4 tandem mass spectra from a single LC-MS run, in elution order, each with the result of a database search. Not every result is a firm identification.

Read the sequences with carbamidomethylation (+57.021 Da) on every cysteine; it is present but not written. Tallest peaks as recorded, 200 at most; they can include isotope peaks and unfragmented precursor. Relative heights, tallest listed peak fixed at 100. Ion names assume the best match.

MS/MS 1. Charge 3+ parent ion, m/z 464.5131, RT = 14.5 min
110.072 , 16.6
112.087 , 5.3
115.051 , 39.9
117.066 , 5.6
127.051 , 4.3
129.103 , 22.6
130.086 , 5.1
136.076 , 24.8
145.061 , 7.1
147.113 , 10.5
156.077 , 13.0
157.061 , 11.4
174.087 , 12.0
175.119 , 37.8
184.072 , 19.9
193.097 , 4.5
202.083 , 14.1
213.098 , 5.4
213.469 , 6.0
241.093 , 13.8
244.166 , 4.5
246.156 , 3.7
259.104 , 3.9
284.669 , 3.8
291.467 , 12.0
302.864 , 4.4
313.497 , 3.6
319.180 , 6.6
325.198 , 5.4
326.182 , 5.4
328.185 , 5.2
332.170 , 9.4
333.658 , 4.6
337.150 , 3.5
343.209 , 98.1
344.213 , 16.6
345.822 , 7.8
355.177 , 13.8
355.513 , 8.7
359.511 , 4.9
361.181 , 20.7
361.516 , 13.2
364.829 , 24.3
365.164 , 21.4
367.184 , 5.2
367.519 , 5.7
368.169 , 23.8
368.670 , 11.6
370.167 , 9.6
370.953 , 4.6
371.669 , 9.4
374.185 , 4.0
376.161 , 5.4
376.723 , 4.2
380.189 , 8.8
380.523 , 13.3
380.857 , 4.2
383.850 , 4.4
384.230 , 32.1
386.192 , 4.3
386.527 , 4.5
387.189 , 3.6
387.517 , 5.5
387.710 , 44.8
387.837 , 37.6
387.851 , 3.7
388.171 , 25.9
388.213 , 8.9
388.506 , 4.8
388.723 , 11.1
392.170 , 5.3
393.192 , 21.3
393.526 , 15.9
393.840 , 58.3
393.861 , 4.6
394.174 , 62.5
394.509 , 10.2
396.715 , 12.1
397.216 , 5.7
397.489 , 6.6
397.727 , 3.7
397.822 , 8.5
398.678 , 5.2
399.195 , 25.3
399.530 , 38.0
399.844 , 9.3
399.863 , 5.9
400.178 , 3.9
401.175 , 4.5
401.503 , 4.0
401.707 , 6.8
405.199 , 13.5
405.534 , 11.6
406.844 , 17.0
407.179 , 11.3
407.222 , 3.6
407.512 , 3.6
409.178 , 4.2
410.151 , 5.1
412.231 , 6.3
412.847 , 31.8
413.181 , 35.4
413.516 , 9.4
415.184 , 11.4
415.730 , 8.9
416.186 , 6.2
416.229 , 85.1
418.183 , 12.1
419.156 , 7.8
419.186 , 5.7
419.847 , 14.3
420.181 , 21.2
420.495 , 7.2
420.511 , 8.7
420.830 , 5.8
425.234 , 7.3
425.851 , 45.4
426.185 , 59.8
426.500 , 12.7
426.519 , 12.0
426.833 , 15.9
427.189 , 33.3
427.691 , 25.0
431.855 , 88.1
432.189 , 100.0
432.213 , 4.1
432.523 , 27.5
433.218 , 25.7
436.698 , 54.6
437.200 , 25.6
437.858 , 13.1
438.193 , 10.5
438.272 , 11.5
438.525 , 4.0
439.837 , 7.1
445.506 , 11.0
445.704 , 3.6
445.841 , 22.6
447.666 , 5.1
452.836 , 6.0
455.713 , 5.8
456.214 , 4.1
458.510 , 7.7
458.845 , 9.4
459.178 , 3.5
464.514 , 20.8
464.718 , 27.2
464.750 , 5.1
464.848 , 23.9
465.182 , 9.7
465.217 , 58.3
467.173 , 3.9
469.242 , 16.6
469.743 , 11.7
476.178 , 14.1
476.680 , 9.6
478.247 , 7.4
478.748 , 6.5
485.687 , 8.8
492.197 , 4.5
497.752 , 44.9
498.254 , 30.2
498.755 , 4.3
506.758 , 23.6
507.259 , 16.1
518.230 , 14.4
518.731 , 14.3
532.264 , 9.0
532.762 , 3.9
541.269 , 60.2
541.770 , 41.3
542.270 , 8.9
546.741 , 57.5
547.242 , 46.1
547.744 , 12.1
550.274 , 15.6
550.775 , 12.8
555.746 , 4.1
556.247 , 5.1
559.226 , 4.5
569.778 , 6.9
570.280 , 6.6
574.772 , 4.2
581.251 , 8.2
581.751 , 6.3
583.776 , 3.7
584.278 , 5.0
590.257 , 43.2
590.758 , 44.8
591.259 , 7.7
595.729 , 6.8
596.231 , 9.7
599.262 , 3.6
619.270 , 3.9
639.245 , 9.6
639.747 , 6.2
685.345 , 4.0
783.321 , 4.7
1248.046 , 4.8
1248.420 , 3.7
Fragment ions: 432.189 [p-H3PO4³⁺ isotope] | 343.209 [y3] | 431.855 [p-H3PO4³⁺] | 546.741 [y9-H3PO4²⁺] | 436.698 [y7-H3PO4²⁺] | 547.242 [y9-H3PO4²⁺ isotope] | 590.758 [y10-H3PO4²⁺ isotope] | 590.257 [y10-H3PO4²⁺] | 115.051 [b2] | 175.119 [y1] | 432.523 [p-H3PO4³⁺ 2nd isotope] | 437.200 [y7-H3PO4²⁺ isotope] | 136.076 [Y immonium] | 464.848 [p³⁺ isotope] | 368.169 [y6-H3PO4²⁺] | 464.514 [p³⁺] | 184.072 [b3-H2O] | 110.072 [H immonium] | 344.213 [y3 isotope] | 426.833 [y10³⁺ isotope] | 518.230 [y8-H3PO4²⁺] | 518.731 [y8-H3PO4²⁺ isotope] | 202.083 [b3] | 476.178 [b9-H3PO4²⁺] | 241.093 [b4-H2O] | 426.500 [y10³⁺] | 547.744 [y9-H3PO4²⁺ 2nd isotope] | 174.087 [a3] | 368.670 [y6-H3PO4²⁺ isotope] | 445.506 [y11³⁺] | 596.231 [y9²⁺ isotope] | 465.182 [p³⁺ 2nd isotope] | 476.680 [b9-H3PO4²⁺ isotope] | 639.245 [y10²⁺] | 458.845 [p-H2O³⁺ isotope] | 485.687 [y7²⁺] | 397.822 [y9³⁺ isotope] | 458.510 [p-H2O³⁺] | 591.259 [y10-H3PO4²⁺ 2nd isotope] | 595.729 [y9²⁺] | 397.489 [y9³⁺] | 412.231 [y4-H3PO4] | 639.747 [y10²⁺ isotope] | 325.198 [y3-H2O] | 326.182 [y3-NH3] | 112.087 [R-NH3 immonium] | 333.658 [y5²⁺] | 559.226 [b6] | 492.197 [y4-H2O] | 259.104 [b4] | 284.669 [y5-H3PO4²⁺] | 246.156 [y2] | 459.178 [p-H2O³⁺ 2nd isotope]
Likeliest peptide: GGSGYHS(ph)RS(ph)PAR (confident, 98%)
Chemical formula: C50H80N20O23P2 | Organism: Homo sapiens | Observed mass: 1390.517 Da | Order not fixed by the main ion series: R8-S9

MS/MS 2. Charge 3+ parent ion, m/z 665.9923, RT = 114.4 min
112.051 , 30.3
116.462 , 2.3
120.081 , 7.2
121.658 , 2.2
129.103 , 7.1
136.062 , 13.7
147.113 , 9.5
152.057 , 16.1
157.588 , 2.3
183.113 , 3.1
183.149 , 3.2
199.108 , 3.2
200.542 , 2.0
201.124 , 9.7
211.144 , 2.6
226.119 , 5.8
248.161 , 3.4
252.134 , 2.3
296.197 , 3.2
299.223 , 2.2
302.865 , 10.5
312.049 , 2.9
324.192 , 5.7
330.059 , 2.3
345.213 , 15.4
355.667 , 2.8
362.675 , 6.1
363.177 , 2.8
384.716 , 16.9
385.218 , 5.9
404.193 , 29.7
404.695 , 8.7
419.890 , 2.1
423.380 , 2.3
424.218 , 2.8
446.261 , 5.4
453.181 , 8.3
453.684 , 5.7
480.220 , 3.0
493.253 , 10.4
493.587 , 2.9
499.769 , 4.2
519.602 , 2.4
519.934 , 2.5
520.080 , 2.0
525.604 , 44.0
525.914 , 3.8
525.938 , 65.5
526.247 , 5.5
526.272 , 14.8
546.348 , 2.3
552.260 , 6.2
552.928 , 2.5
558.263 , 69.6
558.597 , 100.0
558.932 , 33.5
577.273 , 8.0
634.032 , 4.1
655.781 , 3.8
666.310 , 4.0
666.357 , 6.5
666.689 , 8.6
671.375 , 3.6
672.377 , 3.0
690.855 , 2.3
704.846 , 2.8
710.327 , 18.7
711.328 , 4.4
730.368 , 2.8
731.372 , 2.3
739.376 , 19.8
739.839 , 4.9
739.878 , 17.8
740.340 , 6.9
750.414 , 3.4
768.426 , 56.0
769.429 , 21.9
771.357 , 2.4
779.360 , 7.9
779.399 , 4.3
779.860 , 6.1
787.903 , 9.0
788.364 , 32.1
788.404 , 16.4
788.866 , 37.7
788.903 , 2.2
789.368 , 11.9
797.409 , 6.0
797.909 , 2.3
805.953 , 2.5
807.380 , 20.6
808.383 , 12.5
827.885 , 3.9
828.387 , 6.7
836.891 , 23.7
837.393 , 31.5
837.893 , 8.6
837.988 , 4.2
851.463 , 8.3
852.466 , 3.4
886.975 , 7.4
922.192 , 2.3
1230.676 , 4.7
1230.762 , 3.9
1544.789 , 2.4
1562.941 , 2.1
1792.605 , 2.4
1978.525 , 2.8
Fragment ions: 558.597 [y15³⁺ isotope] | 558.263 [y15³⁺] | 768.426 [y7] | 788.866 [y14²⁺ isotope] | 558.932 [y15³⁺ 2nd isotope] | 788.364 [y14²⁺] | 837.393 [y15²⁺ isotope] | 836.891 [y15²⁺] | 769.429 [y7 isotope] | 739.376 [y14-H3PO4²⁺] | 739.878 [y14-H3PO4²⁺ isotope] | 384.716 [y7²⁺] | 788.404 [y15-H3PO4²⁺ isotope] | 345.213 [y3] | 789.368 [y14²⁺ 2nd isotope] | 147.113 [y1] | 787.903 [y15-H3PO4²⁺] | 837.893 [y15²⁺ 2nd isotope] | 851.463 [y8-H3PO4] | 577.273 [internal-PPGTSH] | 779.360 [y14-H2O²⁺] | 120.081 [F immonium] | 129.103 [y1-H2O] | 740.340 [y13²⁺ isotope] | 828.387 [y15-H2O²⁺ isotope] | 779.860 [y14-H2O²⁺ isotope] | 385.218 [y7²⁺ isotope] | 324.192 [b3] | 446.261 [y4] | 739.839 [y13²⁺] | 499.769 [y9-H3PO4²⁺] | 827.885 [y15-H2O²⁺] | 671.375 [y6] | 750.414 [y7-H2O] | 852.466 [y8-H3PO4 isotope] | 248.161 [y2] | 296.197 [a3] | 183.113 [a2] | 480.220 [internal-PGTSH] | 672.377 [y6 isotope] | 424.218 [internal-PPQT] | 690.855 [y13-H3PO4²⁺] | 252.134 [internal-PPG] | 788.903 [y15-H3PO4²⁺ 2nd isotope]
Likeliest peptide: (pyro)-QVLPPGTSHFT(ph)PPQTPTK (confident, 98%)
Chemical formula: C88H135N22O29P | Organism: Homo sapiens | Observed mass: 1994.955 Da | Order not fixed by the main ion series: Q1-L3, G6-T11, P13-Q14

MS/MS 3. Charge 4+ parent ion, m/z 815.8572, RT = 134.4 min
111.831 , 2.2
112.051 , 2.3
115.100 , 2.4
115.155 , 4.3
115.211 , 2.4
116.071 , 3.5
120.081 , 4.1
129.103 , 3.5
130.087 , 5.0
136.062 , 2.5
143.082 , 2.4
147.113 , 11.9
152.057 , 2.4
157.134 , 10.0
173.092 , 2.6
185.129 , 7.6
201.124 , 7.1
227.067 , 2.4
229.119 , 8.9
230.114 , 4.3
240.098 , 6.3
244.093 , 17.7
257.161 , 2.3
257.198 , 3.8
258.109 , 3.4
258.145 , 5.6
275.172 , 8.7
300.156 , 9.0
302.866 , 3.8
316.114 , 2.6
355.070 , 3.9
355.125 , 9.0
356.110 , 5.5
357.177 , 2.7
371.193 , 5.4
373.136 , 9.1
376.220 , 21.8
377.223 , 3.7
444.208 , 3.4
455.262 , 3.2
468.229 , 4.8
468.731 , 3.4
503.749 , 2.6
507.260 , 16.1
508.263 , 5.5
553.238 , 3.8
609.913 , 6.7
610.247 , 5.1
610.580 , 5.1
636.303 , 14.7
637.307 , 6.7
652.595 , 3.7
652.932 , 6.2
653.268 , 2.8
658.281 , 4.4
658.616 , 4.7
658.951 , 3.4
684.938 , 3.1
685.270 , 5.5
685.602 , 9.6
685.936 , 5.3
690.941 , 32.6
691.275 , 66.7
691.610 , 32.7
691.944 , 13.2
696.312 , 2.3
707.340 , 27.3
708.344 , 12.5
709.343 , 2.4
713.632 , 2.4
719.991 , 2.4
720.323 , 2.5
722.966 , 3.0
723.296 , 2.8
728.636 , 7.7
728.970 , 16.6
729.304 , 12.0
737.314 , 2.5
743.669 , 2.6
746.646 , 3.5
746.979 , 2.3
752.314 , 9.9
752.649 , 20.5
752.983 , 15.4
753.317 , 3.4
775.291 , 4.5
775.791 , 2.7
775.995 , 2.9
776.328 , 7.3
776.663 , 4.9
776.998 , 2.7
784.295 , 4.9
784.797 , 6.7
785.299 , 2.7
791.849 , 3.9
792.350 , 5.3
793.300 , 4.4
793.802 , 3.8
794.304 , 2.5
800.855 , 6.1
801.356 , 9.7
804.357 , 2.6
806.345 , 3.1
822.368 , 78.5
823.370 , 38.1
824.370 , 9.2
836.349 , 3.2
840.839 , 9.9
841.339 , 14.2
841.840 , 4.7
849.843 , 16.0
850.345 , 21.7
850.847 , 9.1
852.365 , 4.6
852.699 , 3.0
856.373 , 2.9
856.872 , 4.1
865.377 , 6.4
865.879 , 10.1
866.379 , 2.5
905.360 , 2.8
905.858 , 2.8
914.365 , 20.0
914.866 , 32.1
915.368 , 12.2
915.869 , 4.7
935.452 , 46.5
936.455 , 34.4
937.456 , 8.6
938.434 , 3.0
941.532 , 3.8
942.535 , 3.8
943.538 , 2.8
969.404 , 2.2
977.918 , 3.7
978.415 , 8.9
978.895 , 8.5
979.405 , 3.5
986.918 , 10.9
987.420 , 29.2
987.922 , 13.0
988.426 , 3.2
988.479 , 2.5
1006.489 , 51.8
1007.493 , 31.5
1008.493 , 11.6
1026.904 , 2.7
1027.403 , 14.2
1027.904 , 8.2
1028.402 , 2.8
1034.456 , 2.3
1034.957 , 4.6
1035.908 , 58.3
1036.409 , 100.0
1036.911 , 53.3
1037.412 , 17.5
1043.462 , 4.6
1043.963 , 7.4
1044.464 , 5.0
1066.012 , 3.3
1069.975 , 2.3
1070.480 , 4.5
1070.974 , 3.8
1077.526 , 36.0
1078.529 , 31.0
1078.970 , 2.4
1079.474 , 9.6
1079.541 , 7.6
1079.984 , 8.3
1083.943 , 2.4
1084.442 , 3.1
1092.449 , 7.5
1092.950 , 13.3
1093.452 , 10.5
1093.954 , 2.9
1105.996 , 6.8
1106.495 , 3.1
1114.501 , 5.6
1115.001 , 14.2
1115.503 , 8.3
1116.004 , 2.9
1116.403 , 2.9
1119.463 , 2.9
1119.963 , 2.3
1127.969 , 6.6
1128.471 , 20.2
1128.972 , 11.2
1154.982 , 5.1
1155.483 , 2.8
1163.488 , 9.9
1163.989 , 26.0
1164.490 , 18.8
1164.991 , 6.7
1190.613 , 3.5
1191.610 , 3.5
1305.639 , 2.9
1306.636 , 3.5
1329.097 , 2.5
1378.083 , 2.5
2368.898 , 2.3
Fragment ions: 1036.409 [b18²⁺ isotope] | 822.368 [y7] | 691.275 [b18³⁺ isotope] | 1035.908 [b18²⁺] | 1036.911 [b18²⁺ 2nd isotope] | 1006.489 [y9] | 935.452 [y8] | 823.370 [y7 isotope] | 1077.526 [y10] | 936.455 [y8 isotope] | 691.610 [b18³⁺ 2nd isotope] | 690.941 [b18³⁺] | 914.866 [b16²⁺ isotope] | 1007.493 [y9 isotope] | 1078.529 [y10 isotope] | 707.340 [y6] | 1163.989 [b21²⁺ isotope] | 376.220 [y3] | 850.345 [b15²⁺ isotope] | 752.649 [b20³⁺ isotope] | 914.365 [b16²⁺] | 1164.490 [b21²⁺ 2nd isotope] | 244.093 [internal-QD] | 1037.412 [b18²⁺ 3rd isotope] | 728.970 [b19³⁺ isotope] | 507.260 [y4] | 849.843 [b15²⁺] | 752.983 [b20³⁺ 2nd isotope] | 636.303 [y5] | 1027.403 [b18-NH3²⁺] | 841.339 [b15-H2O²⁺ isotope] | 1115.001 [b21-H3PO4²⁺ isotope] | 1092.950 [b19²⁺ isotope] | 691.944 [b18³⁺ 3rd isotope] | 708.344 [y6 isotope] | 915.368 [b16²⁺ 2nd isotope] | 729.304 [b19³⁺ 2nd isotope] | 147.113 [y1] | 1008.493 [y9 2nd isotope] | 986.918 [b18-H3PO4²⁺] | 1093.452 [b19²⁺ 2nd isotope] | 865.879 [b16-H3PO4²⁺ isotope] | 157.134 [internal-LA-CO] | 1163.488 [b21²⁺] | 752.314 [b20³⁺] | 840.839 [b15-H2O²⁺] | 801.356 [b15-H3PO4²⁺ isotope] | 824.370 [y7 2nd isotope] | 850.847 [b15²⁺ 2nd isotope] | 373.136 [internal-EQD] | 355.125 [internal-EQD-H2O] | 300.156 [internal-DLA] | 229.119 [internal-DL] | 275.172 [y2] | 937.456 [y8 2nd isotope] | 1115.503 [b21-H3PO4²⁺ 2nd isotope] | 1027.904 [b18-NH3²⁺ isotope] | 728.636 [b19³⁺] | 1079.541 [y10 2nd isotope] | 185.129 [internal-LA] | 1092.449 [b19²⁺] | 1043.963 [b19-H3PO4²⁺ isotope] | 776.328 [b21³⁺ isotope] | 201.124 [internal-DL-CO] | 784.797 [b14-H2O²⁺ isotope] | 1164.991 [b21²⁺ 3rd isotope] | 609.913 [b16³⁺] | 637.307 [y5 isotope] | 1127.969 [b20²⁺] | 865.377 [b16-H3PO4²⁺] | 240.098 [internal-EQ-H2O] | 652.932 [b17³⁺ isotope] | 800.855 [b15-H3PO4²⁺] | 1114.501 [b21-H3PO4²⁺] | 258.145 [y2-NH3] | 508.263 [y4 isotope] | 371.193 [internal-IEQ] | 610.247 [b16³⁺ isotope] | 610.580 [b16³⁺ 2nd isotope] | 1154.982 [b21-NH3²⁺] | 1044.464 [b19-H3PO4²⁺ 2nd isotope] | 130.087 [y1-NH3] | 784.295 [b14-H2O²⁺] | 776.663 [b21³⁺ 2nd isotope] | 468.229 [y8²⁺] | 841.840 [b15-H2O²⁺ 2nd isotope] | 915.869 [b16²⁺ 3rd isotope] | 1043.462 [b19-H3PO4²⁺] | 793.300 [b14²⁺] | 230.114 [internal-TQ] | 257.198 [b2] | 553.238 [b4] | 793.802 [b14²⁺ isotope] | 652.595 [b17³⁺] | 377.223 [y3 isotope] | 1190.613 [y11] | 1191.610 [y11 isotope] | 129.103 [b2²⁺] | 1306.636 [y12 isotope] | 468.731 [y8²⁺ isotope] | 258.109 [internal-EQ] | 753.317 [b20³⁺ 3rd isotope] | 455.262 [b4-H3PO4] | 806.345 [b7-H3PO4] | 1084.442 [b19-NH3²⁺ isotope] | 1305.639 [y12] | 1119.463 [b20-NH3²⁺] | 1116.403 [b9] | 1093.954 [b19²⁺ 3rd isotope] | 1116.004 [b21-H3PO4²⁺ 3rd isotope] | 775.995 [b21³⁺] | 905.360 [b16-H2O²⁺] | 1155.483 [b21-NH3²⁺ isotope] | 653.268 [b17³⁺ 2nd isotope] | 1028.402 [b18-NH3²⁺ 2nd isotope] | 905.858 [b16-H2O²⁺ isotope] | 357.177 [internal-QDL] | 776.998 [b21³⁺ 3rd isotope] | 785.299 [b14-H2O²⁺ 2nd isotope] | 1026.904 [b18-H2O²⁺] | 804.357 [y7-H2O] | 503.749 [y9²⁺] | 316.114 [internal-DAE] | 794.304 [b14²⁺ 2nd isotope] | 866.379 [b16-H3PO4²⁺ 2nd isotope] | 988.479 [y9-H2O] | 1083.943 [b19-NH3²⁺] | 143.082 [internal-AA] | 1078.970 [b20-H3PO4²⁺] | 709.343 [y6 2nd isotope] | 257.161 [y2-H2O] | 1119.963 [b20-NH3²⁺ isotope]
Likeliest peptide: KKS(ph)EPSS(ph)PDHGSSTIEQDLAALDAEMTQK (possible, 50%) / KKS(ph)EPS(ph)SPDHGSSTIEQDLAALDAEMTQK (unlikely, 20%) / KKSEPS(ph)S(ph)PDHGSSTIEQDLAALDAEMTQK (unlikely, 10%) / KKS(ph)EPSSPDHGS(ph)STIEQDLAALDAEMTQK (unlikely, 5%)
These differ only in where the modification sits.
Organism: Homo sapiens | Observed mass: 3259.400 Da

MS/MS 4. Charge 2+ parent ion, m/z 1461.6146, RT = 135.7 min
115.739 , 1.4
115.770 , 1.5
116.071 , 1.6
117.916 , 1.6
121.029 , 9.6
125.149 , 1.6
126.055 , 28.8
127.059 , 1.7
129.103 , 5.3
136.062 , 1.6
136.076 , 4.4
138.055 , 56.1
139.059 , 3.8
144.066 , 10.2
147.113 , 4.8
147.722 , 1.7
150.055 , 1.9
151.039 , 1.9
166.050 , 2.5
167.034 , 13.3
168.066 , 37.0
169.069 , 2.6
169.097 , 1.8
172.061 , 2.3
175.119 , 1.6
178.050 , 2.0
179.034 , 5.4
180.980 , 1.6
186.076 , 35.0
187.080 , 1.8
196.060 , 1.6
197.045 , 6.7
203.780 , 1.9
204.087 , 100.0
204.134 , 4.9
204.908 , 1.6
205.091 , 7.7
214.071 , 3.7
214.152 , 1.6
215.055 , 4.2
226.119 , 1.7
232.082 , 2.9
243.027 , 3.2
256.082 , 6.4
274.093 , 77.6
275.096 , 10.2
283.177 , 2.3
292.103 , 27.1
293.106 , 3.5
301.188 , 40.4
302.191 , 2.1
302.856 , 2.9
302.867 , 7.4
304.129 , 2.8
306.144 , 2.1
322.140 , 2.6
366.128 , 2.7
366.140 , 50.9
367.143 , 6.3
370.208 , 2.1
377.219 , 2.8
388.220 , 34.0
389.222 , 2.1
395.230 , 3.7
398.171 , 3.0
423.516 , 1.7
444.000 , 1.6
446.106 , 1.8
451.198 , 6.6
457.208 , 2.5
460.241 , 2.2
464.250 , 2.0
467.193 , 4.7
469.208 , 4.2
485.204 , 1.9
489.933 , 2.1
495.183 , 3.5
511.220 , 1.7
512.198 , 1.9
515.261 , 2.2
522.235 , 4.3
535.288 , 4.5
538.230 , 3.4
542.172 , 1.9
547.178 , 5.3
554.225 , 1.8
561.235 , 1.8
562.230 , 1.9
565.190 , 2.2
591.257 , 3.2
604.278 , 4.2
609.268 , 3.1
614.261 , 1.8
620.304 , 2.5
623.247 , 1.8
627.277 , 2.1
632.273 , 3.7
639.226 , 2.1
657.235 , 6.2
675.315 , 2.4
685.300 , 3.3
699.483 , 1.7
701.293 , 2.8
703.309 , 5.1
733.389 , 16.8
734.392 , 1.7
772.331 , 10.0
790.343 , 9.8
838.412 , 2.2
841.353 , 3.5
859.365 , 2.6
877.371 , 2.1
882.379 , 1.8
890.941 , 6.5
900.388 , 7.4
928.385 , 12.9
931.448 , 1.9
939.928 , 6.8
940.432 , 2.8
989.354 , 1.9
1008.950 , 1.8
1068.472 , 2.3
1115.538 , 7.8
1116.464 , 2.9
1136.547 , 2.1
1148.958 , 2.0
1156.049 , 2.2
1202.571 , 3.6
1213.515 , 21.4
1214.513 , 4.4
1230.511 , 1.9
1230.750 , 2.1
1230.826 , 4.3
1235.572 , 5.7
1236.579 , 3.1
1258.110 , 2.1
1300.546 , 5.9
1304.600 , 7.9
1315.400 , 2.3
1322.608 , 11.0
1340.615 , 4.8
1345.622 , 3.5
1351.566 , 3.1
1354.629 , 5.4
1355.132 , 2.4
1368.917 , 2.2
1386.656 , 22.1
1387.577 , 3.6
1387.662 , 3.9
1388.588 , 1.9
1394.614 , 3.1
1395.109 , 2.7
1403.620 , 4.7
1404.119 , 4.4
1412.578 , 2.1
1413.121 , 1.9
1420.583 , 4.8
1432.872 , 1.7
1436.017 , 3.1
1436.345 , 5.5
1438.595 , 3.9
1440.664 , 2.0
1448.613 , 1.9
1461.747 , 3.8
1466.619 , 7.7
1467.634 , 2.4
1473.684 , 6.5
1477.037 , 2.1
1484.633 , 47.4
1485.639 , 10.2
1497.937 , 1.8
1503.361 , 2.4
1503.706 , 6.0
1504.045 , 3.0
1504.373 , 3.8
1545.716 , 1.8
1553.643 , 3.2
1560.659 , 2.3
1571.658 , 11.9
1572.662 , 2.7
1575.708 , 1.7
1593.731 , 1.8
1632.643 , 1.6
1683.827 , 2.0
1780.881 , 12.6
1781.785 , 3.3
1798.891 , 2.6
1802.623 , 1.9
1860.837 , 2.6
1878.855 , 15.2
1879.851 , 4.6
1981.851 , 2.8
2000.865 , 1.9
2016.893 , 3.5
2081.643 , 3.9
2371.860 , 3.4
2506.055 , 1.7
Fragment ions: 1484.633 [y14] | 301.188 [y3] | 388.220 [y4] | 1386.656 [y14-H3PO4] | 1213.515 [y11] | 733.389 [y7] | 1878.855 [y18] | 1780.881 [y18-H3PO4] | 1571.658 [y15] | 1485.639 [y14 isotope] | 772.331 [b7-H2O] | 790.343 [b7] | 1115.538 [y11-H3PO4] | 1466.619 [y14-H2O] | 900.388 [y8] | 939.928 [y18²⁺] | 1473.684 [y15-H3PO4] | 890.941 [y18-H3PO4²⁺] | 1300.546 [y12] | 129.103 [y1-H2O] | 703.309 [b6] | 204.134 [y2] | 1340.615 [b13-H3PO4] | 1420.583 [b13-H2O] | 147.113 [y1] | 467.193 [b4-H2O] | 1879.851 [y18 isotope] | 535.288 [y5] | 136.076 [Y immonium] | 1214.513 [y11 isotope] | 469.208 [internal-SYFA] | 604.278 [a5] | 1387.662 [y14-H3PO4 isotope] | 1438.595 [b13] | 632.273 [b5] | 395.230 [internal-PPLS] | 1202.571 [y12-H3PO4] | 1387.577 [y13] | 685.300 [b6-H2O] | 1553.643 [y15-H2O] | 1351.566 [b12] | 398.171 [internal-SYF] | 1116.464 [y10] | 940.432 [y18²⁺ isotope] | 304.129 [b3-H2O] | 1572.662 [y15 isotope] | 1860.837 [y18-H2O] | 322.140 [b3] | 859.365 [b8-H2O] | 457.208 [a4] | 675.315 [a6] | 1467.634 [y14-H2O isotope] | 283.177 [y3-H2O] | 302.191 [y3 isotope] | 389.222 [y4 isotope] | 877.371 [b8] | 306.144 [internal-FAS] | 370.208 [y4-H2O] | 1683.827 [y17-H3PO4] | 1388.588 [y13 isotope] | 931.448 [y9-H3PO4] | 485.204 [b4] | 614.261 [b5-H2O] | 561.235 [internal-YSYF] | 882.379 [y8-H2O] | 734.392 [y7 isotope]
Likeliest peptide: AYSYFASSS(ph)PPLSPSSPSES(ph)PTFSPGK (probable, 85%) / AYSYFASS(ph)SPPLSPSSPSES(ph)PTFSPGK (unlikely, 15%)
These differ only in where the modification sits.
Chemical formula: C125H182N28O49P2 | Organism: Homo sapiens | Observed mass: 2921.215 Da | Order not fixed by the main ion series: A1-S3, P10-L12, S18-E19, P21-T22

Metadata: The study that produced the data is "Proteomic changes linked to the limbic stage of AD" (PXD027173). Organism: Homo sapiens. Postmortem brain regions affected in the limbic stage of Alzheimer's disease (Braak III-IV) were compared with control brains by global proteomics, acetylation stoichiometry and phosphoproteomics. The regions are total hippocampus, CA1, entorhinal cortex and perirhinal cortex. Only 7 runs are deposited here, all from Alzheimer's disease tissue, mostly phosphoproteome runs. Sample details: material: brain tissue, entorhinal cortex; clinical group: Alzheimer's disease (Braak stage III-IV); extract: Fe(III)-IMAC phosphopeptide enrichment. The digesting enzyme was trypsin. The measurements used Q Exactive HF as the mass spectrometer and HCD for fragmentation.